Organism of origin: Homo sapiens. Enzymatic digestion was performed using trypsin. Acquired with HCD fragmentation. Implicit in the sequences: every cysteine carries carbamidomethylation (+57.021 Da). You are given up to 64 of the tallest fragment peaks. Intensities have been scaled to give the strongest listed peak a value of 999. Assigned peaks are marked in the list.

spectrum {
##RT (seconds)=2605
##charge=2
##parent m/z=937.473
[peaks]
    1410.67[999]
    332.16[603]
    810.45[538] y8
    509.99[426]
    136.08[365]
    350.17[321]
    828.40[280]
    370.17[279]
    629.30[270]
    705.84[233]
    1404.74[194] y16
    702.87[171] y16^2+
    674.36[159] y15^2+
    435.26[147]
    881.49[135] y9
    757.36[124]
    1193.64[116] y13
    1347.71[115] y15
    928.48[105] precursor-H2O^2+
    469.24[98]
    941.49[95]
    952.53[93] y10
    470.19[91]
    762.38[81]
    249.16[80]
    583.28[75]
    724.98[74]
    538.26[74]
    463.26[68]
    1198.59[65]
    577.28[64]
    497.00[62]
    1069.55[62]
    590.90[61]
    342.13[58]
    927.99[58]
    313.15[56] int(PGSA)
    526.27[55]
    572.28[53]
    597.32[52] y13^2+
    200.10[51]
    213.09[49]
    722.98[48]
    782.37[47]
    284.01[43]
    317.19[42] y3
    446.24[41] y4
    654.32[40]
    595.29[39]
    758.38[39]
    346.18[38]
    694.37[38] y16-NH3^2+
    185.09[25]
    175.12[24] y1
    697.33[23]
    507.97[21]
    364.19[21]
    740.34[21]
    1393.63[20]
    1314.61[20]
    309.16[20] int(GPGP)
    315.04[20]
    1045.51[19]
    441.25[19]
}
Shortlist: {"(+43.01)-AAQGVGPGPGSAAPPGLEAAR": "very likely"}
Mods: carbamylation on the N-terminus; Molecular formula: C79H128N26O27; Monoisotopic mass: 1872.9442 Da; Share of listed intensity explained: 24%; Bond coverage: 9 of 20; Precursor neutral mass: 1872.931 Da; Residues the ladder does not order: A1-V5, P7-G8, P9-S11, P14-L17
Likely also present: VSYIPDEQIAQGPENGR, 2+, precursor 936.96. Ions: 346.18 (y3), 350.17 (b3), 463.26 (b4), 572.28 (y5), 629.30 (y6), 757.36 (y7), 828.40 (y8), 941.49 (y9), 1069.55 (y10), 1198.59 (y11), 1410.67 (y13)